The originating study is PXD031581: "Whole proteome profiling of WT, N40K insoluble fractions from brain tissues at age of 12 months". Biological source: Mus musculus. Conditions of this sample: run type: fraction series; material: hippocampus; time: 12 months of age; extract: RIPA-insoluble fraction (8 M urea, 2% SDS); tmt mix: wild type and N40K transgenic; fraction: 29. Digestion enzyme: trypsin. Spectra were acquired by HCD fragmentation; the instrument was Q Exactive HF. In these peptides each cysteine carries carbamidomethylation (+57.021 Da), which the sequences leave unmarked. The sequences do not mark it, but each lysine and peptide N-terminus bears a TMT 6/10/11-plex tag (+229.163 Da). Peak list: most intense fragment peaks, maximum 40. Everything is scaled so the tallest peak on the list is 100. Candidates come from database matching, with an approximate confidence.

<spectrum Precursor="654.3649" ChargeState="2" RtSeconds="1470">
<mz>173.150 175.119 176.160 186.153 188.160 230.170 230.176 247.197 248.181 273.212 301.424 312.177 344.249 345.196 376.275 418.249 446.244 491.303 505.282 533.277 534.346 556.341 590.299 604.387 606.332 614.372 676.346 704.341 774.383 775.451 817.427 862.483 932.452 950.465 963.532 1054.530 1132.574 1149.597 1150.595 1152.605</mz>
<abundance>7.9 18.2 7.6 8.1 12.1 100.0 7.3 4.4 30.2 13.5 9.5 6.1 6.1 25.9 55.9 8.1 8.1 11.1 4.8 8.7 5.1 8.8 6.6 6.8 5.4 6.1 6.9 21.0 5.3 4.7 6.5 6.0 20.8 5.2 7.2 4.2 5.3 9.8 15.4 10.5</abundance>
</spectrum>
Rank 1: DTSGNLDK
Conf.: firm
Runners-up: none
Molecular formula: C49[13C]8H96N12[15N]2O20 | Error: +1.4 ppm | Intensity explained: 59% | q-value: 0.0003 | Protein match: Dedicator of cytokinesis protein 9 (Dock9, Q8BIK4) | Protein's organism: Mus musculus | Order not fixed by the main ion series: none
Peak annotations:
* 230.170 = cleaved tag
* 376.275 = y1+
* 345.196 = b1+
* 704.341 = b5+
* 932.452 = b7+
* 491.303 = y2+
* 533.277 = b3+
* 418.249 = a2+
* 446.244 = b2+
* 963.532 = y7+
* 676.346 = a5+
* 604.387 = y3+
* 590.299 = b4+
* 817.427 = b6+
* 862.483 = y6+
* 505.282 = a3+
* 775.451 = y5+